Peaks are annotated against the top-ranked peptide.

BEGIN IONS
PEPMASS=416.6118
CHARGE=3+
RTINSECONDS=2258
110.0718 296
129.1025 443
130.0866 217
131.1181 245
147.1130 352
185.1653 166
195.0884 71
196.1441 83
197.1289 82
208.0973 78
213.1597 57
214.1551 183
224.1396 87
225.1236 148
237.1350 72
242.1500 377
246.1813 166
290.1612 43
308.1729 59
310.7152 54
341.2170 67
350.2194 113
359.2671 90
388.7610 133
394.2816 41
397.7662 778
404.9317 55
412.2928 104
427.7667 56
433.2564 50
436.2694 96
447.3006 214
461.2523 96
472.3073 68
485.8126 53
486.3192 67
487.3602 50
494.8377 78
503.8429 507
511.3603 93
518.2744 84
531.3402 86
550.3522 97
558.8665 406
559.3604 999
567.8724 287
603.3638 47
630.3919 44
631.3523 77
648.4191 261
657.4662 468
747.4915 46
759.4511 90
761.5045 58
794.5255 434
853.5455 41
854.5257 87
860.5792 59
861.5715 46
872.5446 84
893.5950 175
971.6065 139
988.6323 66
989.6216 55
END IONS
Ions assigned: y1 +K = 147.1130 | y2 +V = 246.1813 | y3 +L = 359.2671 | y4 +K = 487.3602 | y6 +GL = 657.4662 | y7 +H = 794.5255 | y7++ = 397.7662 | y8 +V = 893.5950 | y8++ = 447.3006 | y9++ +L = 503.8429 | y10++ +Q = 567.8724 | b2 +IQ = 242.1500 | y1-H2O = 129.1025 | y1-NH3 = 130.0866 | y10-NH3++ = 559.3604 | b2-H2O = 224.1396 | b2-NH3 = 225.1236 | b6-NH3 = 631.3523 | a2 = 214.1551 | internal LV-CO = 185.1653 | internal HG = 195.0884 | internal LV = 213.1597 | internal VH = 237.1350 | internal HGL = 308.1729 | internal QLV = 341.2170 | internal LVH = 350.2194 | internal GLKL = 412.2928 | internal HGLK = 436.2694 | Imm-H = 110.0718
Rank 1: IQLVHGLKLVK
Confidence in the match: secure
Mods: none; From protein: Synaptotagmin-17 (SYT17, Q9BSW7); Position in protein: 363-373; Organism: Homo sapiens; Measured neutral mass: 1246.814 Da

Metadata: The material is from Homo sapiens. The proteins had been digested by trypsin. Fragmentation was carried out by HCD.